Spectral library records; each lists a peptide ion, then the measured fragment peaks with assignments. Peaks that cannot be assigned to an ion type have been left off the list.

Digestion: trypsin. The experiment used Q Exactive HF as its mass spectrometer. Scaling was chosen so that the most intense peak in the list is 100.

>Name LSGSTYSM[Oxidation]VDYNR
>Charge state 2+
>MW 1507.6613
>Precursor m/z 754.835
m/z	RA	Ion
836.3841	100	y7-CH4SO
900.3919	73	y7
452.2249	72	y3
201.1234	46	b2
175.1182	36	y1
666.3198	35	y5
813.3545	32	y6
567.2526	30	y4
173.1280	22	a2
Chance of being right: 99%

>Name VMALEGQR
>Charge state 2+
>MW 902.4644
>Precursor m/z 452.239
m/z	RA	Ion
673.3604	100	y6
203.1207	60	a2
360.1969	31	y3
602.3273	25	y5
175.1188	24	y1
489.2419	23	y4
804.4000	23	y7
231.1158	21	b2
175.0893	14	int(MA-CO)
157.1332	11	int(AL-CO)
185.1283	8	int(AL)
302.1528	8	b3
203.0844	7	int(MA)
158.0913	4	y1-NH3
186.0869	4	int(GQ)
343.1705	4	y3-NH3
656.3416	3	y6-NH3
471.2296	2	y4-H2O
Chance of being right: 99%

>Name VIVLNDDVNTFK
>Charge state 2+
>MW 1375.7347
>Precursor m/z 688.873
m/z	RA	Ion
185.1641	100	a2
213.1587	91	b2
1065.5189	35	y9
952.4354	32	y8
1164.5847	31	y10
312.2265	19	b3
509.2682	18	y4
838.3947	8	y7
608.3395	6	y5
723.3605	6	y6
228.1312	5	int(LN)
345.1031	5	int(NDD)
216.0978	4	int(NT)
Chance of being right: 99%

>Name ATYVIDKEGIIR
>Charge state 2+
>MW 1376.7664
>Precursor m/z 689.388
m/z	RA	Ion
943.5543	100	y8
830.4703	89	y7
318.1445	77	b3-H2O
715.4393	76	y6
458.3064	44	y4
336.1547	42	b3
1042.6233	36	y9
175.1186	34	y1
587.3517	28	y5
1205.6890	14	y10
435.2220	12	b4
603.3460	12	y10^2+
Chance of being right: 99%

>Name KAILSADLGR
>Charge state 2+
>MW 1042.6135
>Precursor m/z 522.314
m/z	RA	Ion
618.3198	100	y6
731.4053	100	y7
915.5225	89	y9
345.2233	85	y3
844.4860	78	y8
175.1185	31	y1
183.1124	16	b2-NH3
313.2221	13	b3
295.2118	12	b3-H2O
531.2847	11	y5
200.1393	9	b2
182.1284	9	b2-H2O
158.0916	8	y1-NH3
460.2503	8	y4
296.1986	8	b3-NH3
201.1233	7	int(LS)
Chance of being right: 99%